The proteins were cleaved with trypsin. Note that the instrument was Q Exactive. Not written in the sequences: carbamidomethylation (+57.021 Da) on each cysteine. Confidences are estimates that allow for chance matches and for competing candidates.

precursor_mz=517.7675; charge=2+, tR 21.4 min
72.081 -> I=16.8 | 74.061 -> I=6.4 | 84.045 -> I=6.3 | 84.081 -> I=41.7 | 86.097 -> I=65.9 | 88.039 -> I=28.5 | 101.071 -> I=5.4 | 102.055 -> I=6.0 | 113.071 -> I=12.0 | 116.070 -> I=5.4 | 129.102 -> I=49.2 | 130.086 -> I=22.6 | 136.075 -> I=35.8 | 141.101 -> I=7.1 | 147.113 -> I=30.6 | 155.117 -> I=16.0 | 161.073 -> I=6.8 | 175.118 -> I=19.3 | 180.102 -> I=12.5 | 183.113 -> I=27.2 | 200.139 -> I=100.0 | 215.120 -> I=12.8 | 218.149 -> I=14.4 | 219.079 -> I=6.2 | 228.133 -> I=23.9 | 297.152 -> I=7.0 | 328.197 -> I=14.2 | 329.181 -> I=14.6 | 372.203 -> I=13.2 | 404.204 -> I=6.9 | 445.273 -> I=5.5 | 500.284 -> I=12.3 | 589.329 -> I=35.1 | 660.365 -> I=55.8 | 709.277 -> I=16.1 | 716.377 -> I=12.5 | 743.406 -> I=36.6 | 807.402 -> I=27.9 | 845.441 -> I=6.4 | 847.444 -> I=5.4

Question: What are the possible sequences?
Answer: NLM[Oxidation]AGSVQAK
Assignment confidence: firm, 99%

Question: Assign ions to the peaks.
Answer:
147.113: y1
218.149: y2
445.273: y4
589.329: y6
660.365: y7
807.402: y8
404.204: y8^2
228.133: b2
129.102: y1-18
130.086: y1-17
328.197: y3-18
329.181: y3-17
743.406: y8-64
372.203: y8-64^2
200.139: a2
219.079: int(M[Oxidation]A)
72.081: V immonium
84.045: Q-17 immonium
84.081: K-17 immonium
86.097: L/I immonium
101.071: Q immonium

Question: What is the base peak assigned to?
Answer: Assignment for m/z 200.139: a2, i.e. the first 2 residues (NL), charge 1+, minus CO.

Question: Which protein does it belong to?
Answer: Carnitine O-acetyltransferase (MEDL_67264, A0A8S3VE65), residues 563 to 572.

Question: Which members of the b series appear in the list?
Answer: b2.

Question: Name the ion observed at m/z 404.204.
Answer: The ion observed at m/z 404.204 is y8^2. It represents the last 8 residues (MAGSVQAK), charge 2+.